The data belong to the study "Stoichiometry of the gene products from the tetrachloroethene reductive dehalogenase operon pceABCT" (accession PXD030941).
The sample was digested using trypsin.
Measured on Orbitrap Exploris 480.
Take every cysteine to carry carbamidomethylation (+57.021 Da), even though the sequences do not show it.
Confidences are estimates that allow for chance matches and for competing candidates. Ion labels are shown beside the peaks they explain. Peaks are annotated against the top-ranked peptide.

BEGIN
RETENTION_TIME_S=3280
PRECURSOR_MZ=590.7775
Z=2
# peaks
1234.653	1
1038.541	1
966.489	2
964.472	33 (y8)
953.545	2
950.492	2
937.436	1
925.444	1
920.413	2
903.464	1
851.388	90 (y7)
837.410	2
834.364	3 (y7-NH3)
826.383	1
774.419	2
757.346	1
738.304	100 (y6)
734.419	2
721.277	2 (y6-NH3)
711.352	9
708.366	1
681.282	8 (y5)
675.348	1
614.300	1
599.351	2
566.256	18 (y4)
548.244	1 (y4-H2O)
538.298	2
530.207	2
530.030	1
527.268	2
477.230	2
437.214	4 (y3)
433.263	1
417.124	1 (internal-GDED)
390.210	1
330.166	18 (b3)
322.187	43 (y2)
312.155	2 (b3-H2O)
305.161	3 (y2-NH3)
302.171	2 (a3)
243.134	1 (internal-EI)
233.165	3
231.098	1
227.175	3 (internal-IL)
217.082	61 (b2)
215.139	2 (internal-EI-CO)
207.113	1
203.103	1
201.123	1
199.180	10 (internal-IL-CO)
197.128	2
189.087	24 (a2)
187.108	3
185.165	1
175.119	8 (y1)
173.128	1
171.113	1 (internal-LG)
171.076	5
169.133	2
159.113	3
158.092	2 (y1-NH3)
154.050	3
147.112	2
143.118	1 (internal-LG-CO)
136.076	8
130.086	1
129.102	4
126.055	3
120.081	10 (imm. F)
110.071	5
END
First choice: SEILGDEDFR, very high
Calculated monoisotopic mass: 1179.5408 Da; Precursor error: -0.3 ppm; Backbone bonds with an ion: 8 of 9; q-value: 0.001; Neutral mass: 1179.540 Da